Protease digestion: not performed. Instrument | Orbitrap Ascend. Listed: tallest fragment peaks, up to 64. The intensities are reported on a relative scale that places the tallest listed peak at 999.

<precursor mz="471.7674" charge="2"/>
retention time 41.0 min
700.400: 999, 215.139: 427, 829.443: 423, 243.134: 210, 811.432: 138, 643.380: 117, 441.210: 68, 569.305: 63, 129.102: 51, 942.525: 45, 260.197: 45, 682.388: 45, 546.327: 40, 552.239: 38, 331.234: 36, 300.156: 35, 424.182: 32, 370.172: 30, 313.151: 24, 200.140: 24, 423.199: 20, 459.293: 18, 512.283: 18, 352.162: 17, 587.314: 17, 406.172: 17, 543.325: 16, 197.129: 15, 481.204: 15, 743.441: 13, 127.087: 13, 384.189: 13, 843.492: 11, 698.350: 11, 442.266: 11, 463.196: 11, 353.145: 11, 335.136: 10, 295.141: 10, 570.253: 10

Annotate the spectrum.
internal AK: 200.140
a(2): 215.139
b(2): 243.134
y(2): 260.197
internal PSQ-H2O: 295.141
b(3): 300.156
internal PSQ: 313.151
y(3): 331.234
internal GPSQ: 370.172
internal PSQA: 384.189
y(4)-NH3: 442.266
y(4): 459.293
internal PSQAK: 512.283
y(5): 546.327
y(6): 643.380
y(7)-H2O: 682.388
y(7): 700.400
b(8): 811.432
y(8): 829.443
precursor: 942.525

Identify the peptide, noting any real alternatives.
1. IEGPSQAKI (0.99)

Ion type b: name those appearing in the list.
b2, b3 and b8.

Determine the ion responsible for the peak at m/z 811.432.
m/z 811.432 represents b(8), namely the first 8 residues (IEGPSQAK), charge 1+.

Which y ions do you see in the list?
y2, y3, y4, y5, y6, y7 and y8.